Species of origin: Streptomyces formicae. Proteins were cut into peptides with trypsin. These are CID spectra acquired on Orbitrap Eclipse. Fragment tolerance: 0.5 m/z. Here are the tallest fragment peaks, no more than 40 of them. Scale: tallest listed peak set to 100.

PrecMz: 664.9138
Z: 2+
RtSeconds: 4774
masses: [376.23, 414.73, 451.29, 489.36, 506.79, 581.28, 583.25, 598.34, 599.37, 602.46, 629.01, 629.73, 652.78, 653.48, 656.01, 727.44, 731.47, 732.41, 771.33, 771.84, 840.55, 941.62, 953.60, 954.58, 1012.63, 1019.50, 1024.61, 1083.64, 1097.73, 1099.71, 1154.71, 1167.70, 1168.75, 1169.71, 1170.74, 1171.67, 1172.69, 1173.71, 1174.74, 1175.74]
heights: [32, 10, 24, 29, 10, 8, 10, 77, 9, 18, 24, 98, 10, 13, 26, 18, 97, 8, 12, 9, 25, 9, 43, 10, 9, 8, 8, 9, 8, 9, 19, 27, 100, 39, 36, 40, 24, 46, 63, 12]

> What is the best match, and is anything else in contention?
#1 [TMTpro]-ALLEPLAAAR (confidence 99%)

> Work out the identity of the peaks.
598.34 = y6+; 727.44 = y7+; 840.55 = y8+; 953.60 = y9+; 376.23 = b1+; 489.36 = b2+; 602.46 = b3+; 731.47 = b4+; 941.62 = b6+; 1012.63 = b7+; 1083.64 = b8+; 1154.71 = b9+; 581.28 = y6-NH3+; 656.01 = precursor-H2O++; 599.37 = y6+ 13C; 732.41 = b4+ 13C; 954.58 = y9+ 13C

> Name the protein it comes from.
Transcriptional regulator, GntR family (KY5_5976, A0A291QHN9), residues 82 to 91.